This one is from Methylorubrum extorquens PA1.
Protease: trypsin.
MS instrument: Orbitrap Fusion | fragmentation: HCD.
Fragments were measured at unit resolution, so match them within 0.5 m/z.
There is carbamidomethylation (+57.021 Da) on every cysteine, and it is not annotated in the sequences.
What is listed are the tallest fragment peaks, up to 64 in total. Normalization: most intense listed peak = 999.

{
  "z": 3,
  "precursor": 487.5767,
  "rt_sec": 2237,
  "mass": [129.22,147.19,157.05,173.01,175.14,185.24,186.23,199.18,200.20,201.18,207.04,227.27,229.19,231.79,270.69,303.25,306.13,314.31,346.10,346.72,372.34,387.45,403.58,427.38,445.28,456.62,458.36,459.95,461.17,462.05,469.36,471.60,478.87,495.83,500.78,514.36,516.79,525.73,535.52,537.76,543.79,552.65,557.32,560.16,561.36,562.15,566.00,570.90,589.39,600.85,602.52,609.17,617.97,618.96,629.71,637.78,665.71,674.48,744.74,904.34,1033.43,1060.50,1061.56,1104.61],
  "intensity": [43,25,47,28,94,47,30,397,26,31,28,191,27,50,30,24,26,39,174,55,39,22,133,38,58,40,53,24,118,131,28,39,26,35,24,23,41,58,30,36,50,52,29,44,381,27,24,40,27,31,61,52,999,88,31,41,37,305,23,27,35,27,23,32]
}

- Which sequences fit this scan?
  ILLAEDDNDMRR (99%)

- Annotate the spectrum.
  617.97  y10++
199.18  a2+
561.36  y9++
674.48  y11++
227.27  b2+
346.10  y5++
403.58  y6++
462.05  y3+
461.17  y7++
175.14  y1+
445.28  y3-NH3+
525.73  y8++

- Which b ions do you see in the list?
  b2.

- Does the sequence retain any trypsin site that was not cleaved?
  1 left uncut: after R11.

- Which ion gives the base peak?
  It is y10++ at m/z 617.97: the last 10 residues (LAEDDNDMRR), charge 2+.